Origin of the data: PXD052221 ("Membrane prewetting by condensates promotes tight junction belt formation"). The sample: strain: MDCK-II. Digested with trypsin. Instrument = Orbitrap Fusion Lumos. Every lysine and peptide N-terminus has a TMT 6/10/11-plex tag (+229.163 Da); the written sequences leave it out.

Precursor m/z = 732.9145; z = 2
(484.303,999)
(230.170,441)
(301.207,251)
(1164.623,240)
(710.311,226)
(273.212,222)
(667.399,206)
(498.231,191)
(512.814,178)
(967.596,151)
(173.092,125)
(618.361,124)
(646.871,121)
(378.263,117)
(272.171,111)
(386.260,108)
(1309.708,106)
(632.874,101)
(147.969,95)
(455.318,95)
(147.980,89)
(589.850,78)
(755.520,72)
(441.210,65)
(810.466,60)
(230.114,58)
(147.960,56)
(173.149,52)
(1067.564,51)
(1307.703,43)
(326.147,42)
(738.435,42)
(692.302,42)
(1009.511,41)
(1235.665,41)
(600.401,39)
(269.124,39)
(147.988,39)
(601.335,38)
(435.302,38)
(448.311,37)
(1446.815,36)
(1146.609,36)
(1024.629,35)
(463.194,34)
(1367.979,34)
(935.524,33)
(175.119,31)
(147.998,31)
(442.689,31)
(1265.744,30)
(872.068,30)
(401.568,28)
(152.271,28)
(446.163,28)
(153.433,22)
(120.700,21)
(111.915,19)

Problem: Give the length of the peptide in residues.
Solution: 12 residues in total.

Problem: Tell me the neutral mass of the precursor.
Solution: The expression (m/z − 1.00728) × 2 evaluates to 1463.814 Da.

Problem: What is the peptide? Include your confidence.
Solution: APKPDGPGGGPG (99%)

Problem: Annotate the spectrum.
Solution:
173.09 → y_2
230.11 → y_3
441.21 → y_6
498.23 → y_7
710.31 → y_9
1067.56 → y_10
1164.62 → y_11
301.21 → b_1
755.52 → b_3
967.60 → b_5
512.81 → b_6 2+
589.85 → b_8 2+
618.36 → b_9 2+
646.87 → b_10 2+
269.12 → y_4-H2O
692.30 → y_9-H2O
1146.61 → y_11-H2O
273.21 → a_1
667.40 → int PKPD
230.17 → whole tag

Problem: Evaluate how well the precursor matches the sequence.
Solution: That is an error of +0.4 ppm, since the calculated m/z is 732.9142.